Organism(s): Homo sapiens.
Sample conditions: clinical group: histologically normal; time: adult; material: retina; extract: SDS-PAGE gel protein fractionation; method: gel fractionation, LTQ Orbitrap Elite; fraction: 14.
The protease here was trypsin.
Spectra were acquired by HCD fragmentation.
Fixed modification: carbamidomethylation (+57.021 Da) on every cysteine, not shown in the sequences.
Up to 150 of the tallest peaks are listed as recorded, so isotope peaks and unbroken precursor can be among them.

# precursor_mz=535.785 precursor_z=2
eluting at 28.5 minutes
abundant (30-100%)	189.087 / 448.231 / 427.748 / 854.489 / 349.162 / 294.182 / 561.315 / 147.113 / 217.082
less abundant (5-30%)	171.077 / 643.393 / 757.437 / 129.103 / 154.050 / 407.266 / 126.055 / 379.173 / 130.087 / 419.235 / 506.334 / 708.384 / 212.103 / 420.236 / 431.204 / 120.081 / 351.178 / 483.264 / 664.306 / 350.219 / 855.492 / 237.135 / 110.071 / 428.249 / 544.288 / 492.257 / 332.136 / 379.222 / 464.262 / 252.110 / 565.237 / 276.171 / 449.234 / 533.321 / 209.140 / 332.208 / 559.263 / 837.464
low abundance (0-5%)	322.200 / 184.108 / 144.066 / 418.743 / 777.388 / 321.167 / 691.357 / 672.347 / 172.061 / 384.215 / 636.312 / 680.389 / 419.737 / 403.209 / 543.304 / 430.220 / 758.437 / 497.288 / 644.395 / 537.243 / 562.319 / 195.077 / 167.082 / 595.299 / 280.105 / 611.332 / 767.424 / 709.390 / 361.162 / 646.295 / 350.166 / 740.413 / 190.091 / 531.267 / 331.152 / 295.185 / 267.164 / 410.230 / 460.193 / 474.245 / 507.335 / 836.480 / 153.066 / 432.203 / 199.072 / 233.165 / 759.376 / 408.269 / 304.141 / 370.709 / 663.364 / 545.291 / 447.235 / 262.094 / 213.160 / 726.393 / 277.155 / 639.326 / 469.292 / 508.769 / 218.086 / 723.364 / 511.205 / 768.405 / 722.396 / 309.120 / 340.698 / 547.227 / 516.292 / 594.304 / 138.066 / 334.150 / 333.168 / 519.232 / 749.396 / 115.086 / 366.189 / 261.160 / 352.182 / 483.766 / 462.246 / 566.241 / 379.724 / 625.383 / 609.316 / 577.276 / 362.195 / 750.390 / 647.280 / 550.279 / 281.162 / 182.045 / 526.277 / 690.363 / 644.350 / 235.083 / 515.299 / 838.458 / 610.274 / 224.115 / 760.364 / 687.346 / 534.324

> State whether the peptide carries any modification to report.
None to report.

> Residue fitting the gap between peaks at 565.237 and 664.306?
The distance between the peaks is 99.069, which fits the residue mass of valine (V), 99.068.

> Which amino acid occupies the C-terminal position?
Lysine (K).

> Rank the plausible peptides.
  SEPNHVIFK: 99%

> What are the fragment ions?
147.113 -> y1 +K, 294.182 -> y2 +F, 407.266 -> y3 +I, 506.334 -> y4 +V, 643.393 -> y5 +H, 322.200 -> y5^2, 757.437 -> y6 +N, 379.222 -> y6^2, 854.489 -> y7 +P, 427.748 -> y7^2, 217.082 -> b2 +SE, 565.237 -> b5 +PNH, 664.306 -> b6 +V, 777.388 -> b7 +I, 129.103 -> y1-H2O, 130.087 -> y1-NH3, 276.171 -> y2-H2O, 277.155 -> y2-NH3, 740.413 -> y6-NH3, 370.709 -> y6-NH3^2, 837.464 -> y7-NH3, 419.235 -> y7-NH3^2, 483.264 -> y8-H2O^2, 199.072 -> b2-H2O, 547.227 -> b5-H2O, 646.295 -> b6-H2O, 647.280 -> b6-NH3, 759.376 -> b7-H2O, 760.364 -> b7-NH3, 189.087 -> a2, 537.243 -> a5, 636.312 -> a6, 749.396 -> a7, 184.108 -> internal PN-CO, 209.140 -> internal HV-CO, 212.103 -> internal PN, 213.160 -> internal VI, 224.115 -> internal NH-CO, 233.165 -> internal IF-CO, 237.135 -> internal HV, 252.110 -> internal NH, 261.160 -> internal IF, 349.162 -> internal PNH, 350.219 -> internal HVI, 351.178 -> internal NHV, 448.231 -> internal PNHV, 464.262 -> internal NHVI, 497.288 -> internal HVIF, 561.315 -> internal PNHVI, 708.384 -> internal PNHVIF, 110.071 -> immonium H, 120.081 -> immonium F, 190.091 -> a2 13C, 218.086 -> b2 13C, 295.185 -> y2 13C, 350.166 -> internal PNH 13C, 352.182 -> internal NHV 13C, 379.724 -> y6^2 13C, 408.269 -> y3 13C, 419.737 -> y7-NH3^2 13C, 428.249 -> y7^2 13C, 449.234 -> internal PNHV 13C, 483.766 -> y8-H2O^2 13C, 507.335 -> y4 13C, 562.319 -> internal PNHVI 13C, 566.241 -> b5 13C, 644.395 -> y5 13C, 709.390 -> internal PNHVIF 13C, 758.437 -> y6 13C, 855.492 -> y7 13C

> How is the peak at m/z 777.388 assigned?
Identity of m/z 777.388: b7 - the first 7 residues (SEPNHVI), charge 1+.

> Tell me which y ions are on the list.
y1, y2, y3, y4, y5, y6 and y7.